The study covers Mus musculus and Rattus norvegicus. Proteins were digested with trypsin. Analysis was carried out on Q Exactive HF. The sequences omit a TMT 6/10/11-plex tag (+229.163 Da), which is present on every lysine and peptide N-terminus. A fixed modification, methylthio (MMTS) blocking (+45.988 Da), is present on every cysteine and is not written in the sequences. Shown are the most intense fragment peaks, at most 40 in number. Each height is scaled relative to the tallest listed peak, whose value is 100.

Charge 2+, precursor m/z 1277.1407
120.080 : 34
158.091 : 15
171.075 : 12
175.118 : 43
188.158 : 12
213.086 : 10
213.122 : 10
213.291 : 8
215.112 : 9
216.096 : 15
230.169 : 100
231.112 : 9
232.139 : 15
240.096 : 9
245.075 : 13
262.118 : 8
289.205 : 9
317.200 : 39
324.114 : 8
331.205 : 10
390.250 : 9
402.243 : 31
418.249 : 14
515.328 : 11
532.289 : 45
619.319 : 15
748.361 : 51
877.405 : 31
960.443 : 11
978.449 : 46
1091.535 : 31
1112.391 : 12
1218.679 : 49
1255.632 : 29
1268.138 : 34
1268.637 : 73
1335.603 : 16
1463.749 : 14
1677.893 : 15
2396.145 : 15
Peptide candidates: {"STNSEETIEDEFNTVLLAVGR": "very high"}
Mods: only the fixed ones | Matched intensity: 83% | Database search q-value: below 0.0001 | Species: Rattus norvegicus | Precursor neutral mass: 2552.267 Da | Residues the ladder does not order: E9-D10, E11-L16
Fragment ions:
120.080 F immonium
158.091 y1-NH3+
175.118 y1+
215.112 y2-NH3+
216.096 int. TN
230.169 tag ion
232.139 y2+
245.075 int. ED
262.118 int. FN
289.205 a1+
317.200 b1+
331.205 y3+
390.250 a2+
402.243 y4+
418.249 b2+
515.328 y5+
532.289 b3+
619.319 b4+
748.361 b5+
877.405 b6+
960.443 b7-H2O+
978.449 b7+
1091.535 b8+
1218.679 y11+
1268.138 prec-H2O++
1268.637 prec-NH3++
1335.603 b10+